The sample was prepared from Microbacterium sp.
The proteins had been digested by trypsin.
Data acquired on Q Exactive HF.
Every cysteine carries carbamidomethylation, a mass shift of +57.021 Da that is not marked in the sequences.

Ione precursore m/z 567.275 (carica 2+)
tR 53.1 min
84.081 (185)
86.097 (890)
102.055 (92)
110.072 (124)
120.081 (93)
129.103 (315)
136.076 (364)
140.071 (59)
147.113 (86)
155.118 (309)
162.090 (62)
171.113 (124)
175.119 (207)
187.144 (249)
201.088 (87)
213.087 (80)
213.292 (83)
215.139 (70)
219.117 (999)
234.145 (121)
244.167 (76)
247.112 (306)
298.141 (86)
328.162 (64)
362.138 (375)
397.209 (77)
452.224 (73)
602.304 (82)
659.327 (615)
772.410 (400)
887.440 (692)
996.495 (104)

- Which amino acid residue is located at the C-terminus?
  Residue: arginine (R).

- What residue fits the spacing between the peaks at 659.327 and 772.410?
  They sit 113.083 apart, and that matches leucine or isoleucine (L/I) (residue mass 113.084).

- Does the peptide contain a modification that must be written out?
  The answer is yes: oxidation on M1.

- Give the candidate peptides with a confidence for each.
  M[Oxidation]VDIGGPWSR (99%)

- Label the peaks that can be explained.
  [(175.12, "y1"), (602.30, "y5"), (659.33, "y6"), (772.41, "y7"), (887.44, "y8"), (247.11, "b2"), (362.14, "b3"), (298.14, "b3-CH4SO"), (219.12, "a2"), (171.11, "int(IG)"), (86.10, "imm L/I")]

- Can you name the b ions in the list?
  b2 and b3.

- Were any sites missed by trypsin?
  None were missed.

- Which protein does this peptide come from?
  Alanine--tRNA ligase (alaS, A0A4Y3QL16, Microbacterium testaceum), residues 663 to 672; the same sequence is also encoded elsewhere (other genes: 2).

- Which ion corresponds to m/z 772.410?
  m/z 772.410 is due to y7, that is, the last 7 residues (IGGPWSR), charge 1+.